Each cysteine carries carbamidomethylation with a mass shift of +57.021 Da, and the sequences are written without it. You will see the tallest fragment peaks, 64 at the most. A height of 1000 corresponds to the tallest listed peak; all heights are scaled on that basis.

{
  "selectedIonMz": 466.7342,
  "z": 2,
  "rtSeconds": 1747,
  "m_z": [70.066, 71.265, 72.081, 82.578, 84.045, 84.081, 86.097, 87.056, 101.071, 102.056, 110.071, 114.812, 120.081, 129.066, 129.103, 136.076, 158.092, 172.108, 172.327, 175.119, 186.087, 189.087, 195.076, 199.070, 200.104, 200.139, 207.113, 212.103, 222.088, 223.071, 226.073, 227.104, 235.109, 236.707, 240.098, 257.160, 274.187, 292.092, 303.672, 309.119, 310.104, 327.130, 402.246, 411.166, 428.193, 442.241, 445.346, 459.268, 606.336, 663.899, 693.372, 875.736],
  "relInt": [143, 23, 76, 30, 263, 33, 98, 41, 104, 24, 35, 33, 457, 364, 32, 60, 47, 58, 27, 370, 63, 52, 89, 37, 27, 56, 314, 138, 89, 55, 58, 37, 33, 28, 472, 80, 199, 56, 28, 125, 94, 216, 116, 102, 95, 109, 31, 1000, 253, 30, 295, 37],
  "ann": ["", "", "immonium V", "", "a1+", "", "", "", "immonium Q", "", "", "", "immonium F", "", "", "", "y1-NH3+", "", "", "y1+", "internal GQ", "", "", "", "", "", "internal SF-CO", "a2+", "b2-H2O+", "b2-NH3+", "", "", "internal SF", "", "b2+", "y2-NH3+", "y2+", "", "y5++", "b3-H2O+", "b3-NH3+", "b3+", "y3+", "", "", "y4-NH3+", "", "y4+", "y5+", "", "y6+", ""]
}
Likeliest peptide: [Gln->pyro-Glu]-QQSFGQVR
Chance of being right: 99%
Competing matches: none
PTMs: cyclisation to pyroglutamate on the N-terminus
Monoisotopic mass: 931.4512 Da
Intensity explained: 74%
Bond coverage: 6 of 7
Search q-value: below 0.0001
Species: Streptomyces peucetius
Measured neutral mass: 931.454 Da
Residues the ladder does not order: Q1-Q2

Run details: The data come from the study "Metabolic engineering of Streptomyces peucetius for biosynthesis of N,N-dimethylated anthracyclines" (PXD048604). Species: Streptomyces peucetius subsp. caesius. Peptides were generated by digestion with trypsin. Spectra were acquired by HCD fragmentation; the instrument was Q Exactive HF.